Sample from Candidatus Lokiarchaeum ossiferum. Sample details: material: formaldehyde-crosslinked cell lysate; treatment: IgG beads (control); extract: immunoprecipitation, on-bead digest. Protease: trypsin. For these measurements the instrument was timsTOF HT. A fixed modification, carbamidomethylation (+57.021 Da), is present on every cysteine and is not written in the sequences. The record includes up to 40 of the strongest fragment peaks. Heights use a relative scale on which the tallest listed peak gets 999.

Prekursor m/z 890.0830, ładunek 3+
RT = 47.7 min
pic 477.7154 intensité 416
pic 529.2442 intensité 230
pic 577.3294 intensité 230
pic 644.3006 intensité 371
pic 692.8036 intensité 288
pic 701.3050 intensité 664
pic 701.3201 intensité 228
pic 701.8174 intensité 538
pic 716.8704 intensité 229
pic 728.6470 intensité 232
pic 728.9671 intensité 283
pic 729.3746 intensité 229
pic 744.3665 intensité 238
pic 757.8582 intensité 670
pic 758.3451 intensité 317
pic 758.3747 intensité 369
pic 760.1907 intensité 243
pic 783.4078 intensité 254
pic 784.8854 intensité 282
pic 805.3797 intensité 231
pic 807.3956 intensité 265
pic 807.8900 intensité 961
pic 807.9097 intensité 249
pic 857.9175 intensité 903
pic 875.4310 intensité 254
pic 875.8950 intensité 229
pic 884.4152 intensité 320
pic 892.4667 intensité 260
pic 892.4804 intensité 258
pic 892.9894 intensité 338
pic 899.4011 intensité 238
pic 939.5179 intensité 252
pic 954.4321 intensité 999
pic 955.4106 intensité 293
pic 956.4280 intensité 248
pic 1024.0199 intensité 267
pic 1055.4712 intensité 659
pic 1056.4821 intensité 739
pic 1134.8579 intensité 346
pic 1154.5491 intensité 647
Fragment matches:
477.72: y8^2+
644.30: b11^2+
692.80: b13-NH3^2+
701.32: b13^2+
757.86: b14^2+
807.40: b15^2+
857.92: b16^2+
884.42: precursor-NH3^3+
954.43: y8
1055.47: y9
1056.48: y9 iso1
1154.55: y10
ID: HHLNPENTGTWGGIVTPDYFAEGR
Match probability: 60%
Other possibilities: nothing close
Neutral mass: 2667.227 Da